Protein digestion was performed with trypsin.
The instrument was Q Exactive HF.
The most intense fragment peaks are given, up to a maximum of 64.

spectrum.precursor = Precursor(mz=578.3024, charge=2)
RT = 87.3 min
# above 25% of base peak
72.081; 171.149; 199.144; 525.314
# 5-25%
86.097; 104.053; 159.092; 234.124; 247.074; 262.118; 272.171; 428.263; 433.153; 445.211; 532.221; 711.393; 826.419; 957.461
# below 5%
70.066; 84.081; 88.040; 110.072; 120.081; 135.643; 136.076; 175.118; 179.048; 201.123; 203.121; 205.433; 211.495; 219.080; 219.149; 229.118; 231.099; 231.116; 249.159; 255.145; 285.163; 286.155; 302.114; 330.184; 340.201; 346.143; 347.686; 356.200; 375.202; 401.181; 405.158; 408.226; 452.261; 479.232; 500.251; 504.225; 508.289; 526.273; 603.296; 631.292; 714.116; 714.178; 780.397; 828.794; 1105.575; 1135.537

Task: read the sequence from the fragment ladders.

The precursor ion (m/z 578.3024, charge 2+) has a neutral mass of 1154.590 Da.

y series, read from the C-terminus, starting from water plus a proton (19.018):
y1 175.118: +156.100 = R
y2 272.171: +97.053 = P
y(n) 428.263: +156.092 = perhaps R, or G + V (order unknown)
y(n) 525.314: +97.051 = P
y(n) 711.393: +186.079 = W
y(n) 826.419: +115.026 = D
y(n) 957.461: +131.042 = M
From the final y ion to the whole peptide (MH+): 198.14 = a gap consistent with V + V

b series read N-terminus first; origin at a proton (1.007):
b2 199.144: +198.137 = a gap consistent with V + V
b3 330.184: +131.040 = M
b4 445.211: +115.027 = D
b5 631.292: +186.081 = W

Sequence with mass gaps: {198.137}MDWP{156.092}PR.

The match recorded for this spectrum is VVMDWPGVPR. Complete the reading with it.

Gap 198.137 -> VV (198.137)
Gap 156.092 -> GV (156.090)
Its calculated mass is 1154.591 Da, and the precursor gives 1154.590.

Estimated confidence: 99%
Annotation:
171.15: a2
525.31: y5
199.14: b2
72.08: imm. V
272.17: y2
159.09: imm. W
711.39: y6
104.05: imm. M
445.21: b4
826.42: y7
247.07: MD internal
957.46: y8
428.26: y4
433.15: MDW internal
532.22: VMDW internal
603.30: a5
346.14: VMD internal
70.07: imm. P
330.18: b3
203.12: VM-CO internal
356.20: y6^2
231.12: VM internal
255.15: y2-NH3
175.12: y1
631.29: b5
88.04: imm. D
302.11: DW internal
347.69: y6-NH3^2
219.08: MD-CO internal
508.29: y5-NH3
479.23: y8^2